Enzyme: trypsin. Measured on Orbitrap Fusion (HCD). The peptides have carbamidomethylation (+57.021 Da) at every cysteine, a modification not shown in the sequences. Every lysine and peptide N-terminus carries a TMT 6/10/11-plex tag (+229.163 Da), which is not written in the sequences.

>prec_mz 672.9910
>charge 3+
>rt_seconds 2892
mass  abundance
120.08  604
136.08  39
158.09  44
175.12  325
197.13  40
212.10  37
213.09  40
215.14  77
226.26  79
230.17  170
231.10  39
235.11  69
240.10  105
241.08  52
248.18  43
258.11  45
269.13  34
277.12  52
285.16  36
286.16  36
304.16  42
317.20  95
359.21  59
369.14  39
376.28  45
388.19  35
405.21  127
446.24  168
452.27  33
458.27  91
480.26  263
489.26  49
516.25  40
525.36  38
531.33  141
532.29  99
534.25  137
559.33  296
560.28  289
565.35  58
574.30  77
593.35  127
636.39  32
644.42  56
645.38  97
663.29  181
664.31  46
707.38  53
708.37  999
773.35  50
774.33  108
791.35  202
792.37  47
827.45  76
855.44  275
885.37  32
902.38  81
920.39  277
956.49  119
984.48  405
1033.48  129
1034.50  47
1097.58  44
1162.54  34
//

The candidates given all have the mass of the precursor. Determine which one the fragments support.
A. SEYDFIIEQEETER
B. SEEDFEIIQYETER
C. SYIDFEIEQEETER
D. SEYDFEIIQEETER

It is C, SYIDFEIEQEETER.

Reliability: 0.99
Explained peaks: 708.37 = b4, 120.08 = Imm-F, 984.48 = b6, 175.12 = y1, 920.39 = y7, 855.44 = b5, 480.26 = b2, 791.35 = y6, 663.29 = y5, 230.17 = intact tag, 534.25 = y4, 1033.48 = y8, 405.21 = y3, 593.35 = b3, 956.49 = a6, 774.33 = y6-NH3, 240.10 = internal EQ-H2O, 317.20 = b1, 902.38 = y7-H2O, 827.45 = a5, 565.35 = a3, 277.12 = internal FE, 258.11 = internal EQ, 158.09 = y1-NH3, 304.16 = y2, 516.25 = y4-H2O, 136.08 = Imm-Y, 452.27 = a2